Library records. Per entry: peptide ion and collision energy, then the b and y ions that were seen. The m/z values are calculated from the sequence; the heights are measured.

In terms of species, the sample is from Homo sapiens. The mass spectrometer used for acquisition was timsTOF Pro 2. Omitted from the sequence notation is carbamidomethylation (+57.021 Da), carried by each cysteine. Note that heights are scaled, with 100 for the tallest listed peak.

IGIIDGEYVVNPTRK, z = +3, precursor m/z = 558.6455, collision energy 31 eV
• Peak: 251.161 / 22 y4++
• Peak: 284.197 / 13 b3
• Peak: 404.262 / 15 y3
• Peak: 407.251 / 15 y7++
• Peak: 488.782 / 15 y8++
• Peak: 501.314 / 72 y4
• Peak: 553.304 / 19 y9++
• Peak: 581.814 / 49 y10++
• Peak: 615.357 / 100 y5
• Peak: 639.328 / 6 y11++
• Peak: 695.870 / 61 y12++
• Peak: 714.426 / 81 y6
• Peak: 780.923 / 53 y14++
• Peak: 813.494 / 37 y7
• Peak: 861.435 / 6 b8
• Peak: 960.504 / 26 b9
• Peak: 976.557 / 12 y8
• Peak: 1059.572 / 6 b10
• Peak: 1105.600 / 6 y9
• Peak: 1162.621 / 22 y10
• Peak: 1277.648 / 26 y11
• Peak: 1390.733 / 6 y12

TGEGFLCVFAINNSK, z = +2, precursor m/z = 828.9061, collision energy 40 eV
• Peak: 234.145 / 24 y2
• Peak: 288.119 / 17 b3
• Peak: 345.140 / 42 b4
• Peak: 348.188 / 30 y3
• Peak: 462.231 / 100 y4
• Peak: 492.209 / 33 b5
• Peak: 575.315 / 66 y5
• Peak: 605.293 / 57 b6
• Peak: 646.352 / 42 y6
• Peak: 765.324 / 38 b7
• Peak: 793.420 / 53 y7
• Peak: 864.392 / 27 b8
• Peak: 892.489 / 39 y8
• Peak: 1011.460 / 13 b9
• Peak: 1052.519 / 29 y9
• Peak: 1082.498 / 18 b10
• Peak: 1165.603 / 42 y10
• Peak: 1195.582 / 20 b11
• Peak: 1312.672 / 38 y11
• Peak: 1369.693 / 32 y12
• Peak: 1423.667 / 14 b13

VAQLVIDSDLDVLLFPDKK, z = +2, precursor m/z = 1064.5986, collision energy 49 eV
• Peak: 275.208 / 91 y2
• Peak: 299.171 / 97 b3
• Peak: 412.255 / 31 b4
• Peak: 487.287 / 38 y4
• Peak: 511.324 / 100 b5
• Peak: 624.408 / 78 b6
• Peak: 634.356 / 44 y5
• Peak: 739.435 / 23 b7
• Peak: 747.440 / 11 y6
• Peak: 826.467 / 11 b8
• Peak: 860.524 / 23 y7
• Peak: 941.494 / 80 b9
• Peak: 959.592 / 11 y8
• Peak: 1054.578 / 76 b10
• Peak: 1074.619 / 13 y9
• Peak: 1169.605 / 67 b11
• Peak: 1187.703 / 47 y10
• Peak: 1268.673 / 44 b12
• Peak: 1302.730 / 14 y11
• Peak: 1381.757 / 41 b13
• Peak: 1389.762 / 59 y12
• Peak: 1494.841 / 13 b14
• Peak: 1504.789 / 13 y13
• Peak: 1617.873 / 23 y14

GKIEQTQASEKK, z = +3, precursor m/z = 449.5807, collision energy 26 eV
• Peak: 275.208 / 29 y2
• Peak: 299.208 / 10 b3
• Peak: 396.217 / 51 y7++
• Peak: 428.250 / 35 b4
• Peak: 491.282 / 67 y4
• Peak: 524.767 / 28 y9++
• Peak: 556.309 / 31 b5
• Peak: 562.320 / 100 y5
• Peak: 581.309 / 38 y10++
• Peak: 657.357 / 6 b6
• Peak: 690.378 / 13 y6
• Peak: 791.426 / 34 y7
• Peak: 919.484 / 5 y8
• Peak: 1048.527 / 13 y9

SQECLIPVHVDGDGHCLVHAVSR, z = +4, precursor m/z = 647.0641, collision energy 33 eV
• Peak: 285.161 / 24 y5++
• Peak: 345.140 / 57 b3
• Peak: 361.219 / 8 y3
• Peak: 432.257 / 35 y4
• Peak: 471.253 / 49 y8++
• Peak: 505.171 / 9 b4
• Peak: 569.315 / 36 y5
• Peak: 654.317 / 38 y12++
• Peak: 668.384 / 29 y6
• Peak: 711.831 / 19 y13++
• Peak: 761.365 / 100 y14++
• Peak: 781.468 / 29 y7
• Peak: 941.499 / 17 y8
• Peak: 984.497 / 25 y18++
• Peak: 1041.039 / 21 y19++
• Peak: 1307.627 / 20 y12
• Peak: 1521.723 / 22 y14

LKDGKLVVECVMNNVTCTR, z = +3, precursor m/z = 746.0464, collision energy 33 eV
• Peak: 357.213 / 23 b3
• Peak: 377.745 / 70 b7++
• Peak: 414.235 / 18 b4
• Peak: 432.703 / 93 y7++
• Peak: 436.197 / 53 y3
• Peak: 491.800 / 9 b9++
• Peak: 498.223 / 20 y8++
• Peak: 537.245 / 93 y4
• Peak: 542.330 / 36 b5
• Peak: 547.758 / 35 y9++
• Peak: 571.816 / 100 b10++
• Peak: 621.350 / 83 b11++
• Peak: 627.773 / 55 y10++
• Peak: 636.313 / 34 y5
• Peak: 655.414 / 33 b6
• Peak: 686.870 / 21 b12++
• Peak: 692.294 / 53 y11++
• Peak: 743.891 / 9 b13++
• Peak: 750.356 / 35 y6
• Peak: 754.482 / 45 b7
• Peak: 800.913 / 36 b14++
• Peak: 850.447 / 47 b15++
• Peak: 853.551 / 28 b8
• Peak: 864.399 / 44 y7
• Peak: 900.971 / 31 b16++
• Peak: 940.463 / 38 y16++
• Peak: 980.986 / 29 b17++
• Peak: 982.593 / 12 b9
• Peak: 995.440 / 36 y8
• Peak: 997.976 / 40 y17++
• Peak: 1094.508 / 10 y9
• Peak: 1142.624 / 32 b10
• Peak: 1241.692 / 17 b11
• Peak: 1372.733 / 46 b12
• Peak: 1486.776 / 17 b13
• Peak: 1600.819 / 18 b14

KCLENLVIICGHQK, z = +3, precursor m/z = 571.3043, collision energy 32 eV
• Peak: 289.133 / 30 b2
• Peak: 379.697 / 100 b6++
• Peak: 412.230 / 26 y3
• Peak: 469.252 / 55 y4
• Peak: 531.260 / 14 b4
• Peak: 629.282 / 23 y5
• Peak: 645.302 / 78 b5
• Peak: 742.366 / 65 y6
• Peak: 758.387 / 26 b6
• Peak: 855.451 / 31 y7
• Peak: 857.455 / 70 b7
• Peak: 954.519 / 99 y8